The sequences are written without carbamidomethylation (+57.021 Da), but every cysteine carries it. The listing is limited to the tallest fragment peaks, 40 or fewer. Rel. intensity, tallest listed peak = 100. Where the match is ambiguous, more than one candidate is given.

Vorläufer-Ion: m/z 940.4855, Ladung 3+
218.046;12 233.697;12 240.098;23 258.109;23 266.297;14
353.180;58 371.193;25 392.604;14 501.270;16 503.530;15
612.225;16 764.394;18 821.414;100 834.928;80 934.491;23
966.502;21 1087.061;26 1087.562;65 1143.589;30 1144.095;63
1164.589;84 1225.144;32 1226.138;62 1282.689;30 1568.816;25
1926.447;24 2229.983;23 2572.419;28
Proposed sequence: EQLYLELSQLTHSITELGPYTLDR, probability 0.90
Modifications: none | Calculated monoisotopic mass: 2818.4389 Da | Error: -1.5 ppm | Cleavages seen: 7 of 23 | Protein: Mucin-16 (MUC16, Q8WXI7) | Taxon: Homo sapiens
Assignments:
240.10: b2-H2O
258.11: b2
353.18: b3-H2O
371.19: b3
764.39: y6
821.41: y7
934.49: y8
1087.06: y19²⁺
1087.56: y19²⁺ iso1
1164.59: y10
1225.14: y21²⁺

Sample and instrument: Biological source: Homo sapiens. Sample details: strain: OVCAR3; material: exosomes from cell culture; health: epithelial ovarian cancer; method: Q Exactive LC-MS/MS. Enzymatic digestion was performed using trypsin. The spectra were recorded with HCD fragmentation.